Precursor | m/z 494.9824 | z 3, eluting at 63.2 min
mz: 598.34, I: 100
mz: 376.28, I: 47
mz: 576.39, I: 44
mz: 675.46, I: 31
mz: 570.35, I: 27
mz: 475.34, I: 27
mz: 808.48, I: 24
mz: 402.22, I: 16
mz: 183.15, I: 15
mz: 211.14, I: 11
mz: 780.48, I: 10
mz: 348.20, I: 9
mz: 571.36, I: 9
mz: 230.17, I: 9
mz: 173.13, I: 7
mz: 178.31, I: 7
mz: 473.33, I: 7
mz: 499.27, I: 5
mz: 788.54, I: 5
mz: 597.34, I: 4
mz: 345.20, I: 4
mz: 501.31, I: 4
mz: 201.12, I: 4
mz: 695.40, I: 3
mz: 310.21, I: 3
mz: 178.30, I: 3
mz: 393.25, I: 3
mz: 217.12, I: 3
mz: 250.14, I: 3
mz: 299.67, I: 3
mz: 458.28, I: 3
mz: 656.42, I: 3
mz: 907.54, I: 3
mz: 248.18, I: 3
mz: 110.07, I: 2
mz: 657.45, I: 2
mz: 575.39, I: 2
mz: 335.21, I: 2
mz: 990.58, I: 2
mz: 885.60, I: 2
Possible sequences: {"[TMT6plex]-DGPVPIVTVK[TMT6plex]": "secure, 99%"}
Modifications: a TMT 6/10/11-plex tag on the N-terminus and a TMT 6/10/11-plex tag on K10; Error: +2.1 ppm; Intensity explained: 85%; Neutral mass: 1481.925 Da
Fragment ions: internal-VT-CO = 173.13 | internal-PI-CO = 183.15 | internal-VT = 201.12 | internal-PI = 211.14 | cleaved tag = 230.17 | internal-VPI = 310.21 | b1 = 345.20 | y1 = 376.28 | b2 = 402.22 | y2 = 475.34 | b3 = 499.27 | a4 = 570.35 | y3 = 576.39 | b4 = 598.34 | y4-H2O = 657.45 | y4 = 675.46 | b5 = 695.40 | a6 = 780.48 | y5 = 788.54 | b6 = 808.48 | y6 = 885.60 | b7 = 907.54 | b8-H2O = 990.58

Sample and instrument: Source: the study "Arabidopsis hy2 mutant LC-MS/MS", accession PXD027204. The sample was obtained from Arabidopsis thaliana. Sample details: strain: Col-4; material: seedlings; genotype: wild type; medium: half-strength Murashige and Skoog, 1% sucrose, agar; fraction: 5. Protein cleavage by trypsin. Fragment spectra were generated by HCD and measured on Orbitrap Fusion Lumos.